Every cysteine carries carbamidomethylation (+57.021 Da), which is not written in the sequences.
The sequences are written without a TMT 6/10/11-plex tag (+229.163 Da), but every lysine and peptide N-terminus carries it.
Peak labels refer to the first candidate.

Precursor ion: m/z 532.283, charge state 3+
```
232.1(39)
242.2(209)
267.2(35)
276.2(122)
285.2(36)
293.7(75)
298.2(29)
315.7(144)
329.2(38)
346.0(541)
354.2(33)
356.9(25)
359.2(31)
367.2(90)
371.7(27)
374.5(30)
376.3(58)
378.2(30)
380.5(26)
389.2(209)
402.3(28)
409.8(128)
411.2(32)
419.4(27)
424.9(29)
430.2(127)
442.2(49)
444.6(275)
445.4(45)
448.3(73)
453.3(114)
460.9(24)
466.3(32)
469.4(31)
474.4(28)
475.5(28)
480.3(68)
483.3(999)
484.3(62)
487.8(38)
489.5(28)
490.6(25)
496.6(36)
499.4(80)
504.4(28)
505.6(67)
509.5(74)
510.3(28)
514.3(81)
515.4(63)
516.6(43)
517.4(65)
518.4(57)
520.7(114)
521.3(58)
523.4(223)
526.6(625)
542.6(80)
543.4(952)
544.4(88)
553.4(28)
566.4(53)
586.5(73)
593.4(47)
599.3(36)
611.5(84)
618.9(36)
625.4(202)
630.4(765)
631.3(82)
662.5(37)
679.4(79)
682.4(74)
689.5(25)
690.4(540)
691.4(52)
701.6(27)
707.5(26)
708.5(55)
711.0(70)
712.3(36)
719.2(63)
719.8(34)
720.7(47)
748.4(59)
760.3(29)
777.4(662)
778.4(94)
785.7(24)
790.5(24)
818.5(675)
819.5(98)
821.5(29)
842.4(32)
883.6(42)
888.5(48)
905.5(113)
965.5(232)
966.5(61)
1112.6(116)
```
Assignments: 232.1 -> y2, 242.2 -> y4++, 315.7 -> y5++, 329.2 -> y3-NH3, 346.0 -> y3 or b4++, 359.2 -> b1, 389.2 -> y6++, 402.3 -> a2, 409.8 -> b5++, 430.2 -> b2, 453.3 -> y7++, 466.3 -> y4-NH3, 483.3 -> y4, 484.3 -> y4 isotope, 543.4 -> b3, 544.4 -> b3 isotope, 618.9 -> y10++, 625.4 -> b8++, 630.4 -> y5, 631.3 -> y5 isotope, 682.4 -> b9++, 690.4 -> b4, 691.4 -> b4 isotope, 777.4 -> y6, 778.4 -> y6 isotope, 818.5 -> b5, 819.5 -> b5 isotope, 905.5 -> y7, 965.5 -> b6, 966.5 -> b6 isotope, 1112.6 -> b7
Candidate sequences:
#1 EALFQFFHNGR | 99%
Molecular formula: C72[13C]4H108N19[15N]O18 | Theoretical neutral mass: 1593.8255 Da | Share of listed intensity explained: 64% | Bonds covered: 9 of 10 | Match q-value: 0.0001 | From protein: Inositol hexakisphosphate kinase 2 (IP6K2, Q9UHH9) | Order not shown by the fragments: G10-R11

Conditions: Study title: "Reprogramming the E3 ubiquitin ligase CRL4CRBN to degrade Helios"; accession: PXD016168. The sample was taken from Homo sapiens. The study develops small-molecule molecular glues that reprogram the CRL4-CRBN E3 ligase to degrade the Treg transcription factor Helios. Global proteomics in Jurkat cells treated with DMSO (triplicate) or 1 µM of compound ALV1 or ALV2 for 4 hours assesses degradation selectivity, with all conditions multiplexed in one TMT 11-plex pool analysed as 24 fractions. Recorded for this sample: run type: fraction series; strain: Jurkat; material: cells; health: T-cell acute lymphoblastic leukemia cell line; time: 4 hours; tmt channels: vehicle (DMSO) x3, ALV1 1 µM, ALV2 1 µM; fraction: 11. Digestion: trypsin. Instrument used: Orbitrap Fusion Lumos. Fragmentation used: CID. The fragment scans are low resolution (about ±0.5 m/z).